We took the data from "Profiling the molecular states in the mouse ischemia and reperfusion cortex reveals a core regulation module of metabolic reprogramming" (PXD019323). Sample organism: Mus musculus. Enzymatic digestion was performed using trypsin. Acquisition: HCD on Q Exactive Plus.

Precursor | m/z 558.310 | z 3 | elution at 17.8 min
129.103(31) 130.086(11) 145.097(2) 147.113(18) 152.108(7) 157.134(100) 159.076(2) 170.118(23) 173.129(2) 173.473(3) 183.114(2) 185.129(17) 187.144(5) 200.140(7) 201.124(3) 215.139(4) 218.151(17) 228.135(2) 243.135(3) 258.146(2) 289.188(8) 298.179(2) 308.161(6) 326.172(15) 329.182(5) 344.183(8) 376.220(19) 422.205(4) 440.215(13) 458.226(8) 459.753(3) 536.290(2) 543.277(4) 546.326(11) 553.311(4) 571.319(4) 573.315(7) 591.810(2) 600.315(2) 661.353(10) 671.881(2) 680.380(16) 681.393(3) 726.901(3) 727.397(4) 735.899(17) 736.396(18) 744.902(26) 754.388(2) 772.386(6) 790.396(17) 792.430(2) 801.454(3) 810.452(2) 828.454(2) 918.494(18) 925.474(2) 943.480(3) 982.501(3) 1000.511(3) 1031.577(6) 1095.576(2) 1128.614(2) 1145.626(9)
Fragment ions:
147.113 y_1 +K
218.151 y_2 +A
289.188 y_3 +A
145.097 y_3^2+
376.220 y_4 +S
546.326 y_6 +GI
661.353 y_7 +D
790.396 y_8 +E
918.494 y_9 +K
459.753 y_9^2+
1031.577 y_10 +L
1145.626 y_11 +N
573.315 y_11^2+
680.380 y_12^2+ +K(+86.04)
744.902 y_13^2+ +E
185.129 b_2 +AI
129.103 y_1-H2O
130.086 y_1-NH3
200.140 y_2-H2O
201.124 y_2-NH3
772.386 y_8-H2O
735.899 y_13-H2O^2+
157.134 a_2
159.076 SA internal
215.139 IE-CO internal
228.135 NL internal
243.135 IE internal
258.146 KE internal
326.172 EK(+86.04)-H2O internal
329.182 K(+86.04)N internal
344.183 EK(+86.04) internal
440.215 EK(+86.04)N-H2O internal
458.226 EK(+86.04)N internal
736.396 y_13-H2O^2+ isotope
Match: AIEK(+86.04)NLKEDGISAAK [fairly high]
PTMs: hydroxyisobutyrylation on K4 | Chemical formula: C72H125N19O26 | Theoretical neutral mass: 1671.9043 Da | Bond coverage: 12 of 14 | Protein's organism: Mus musculus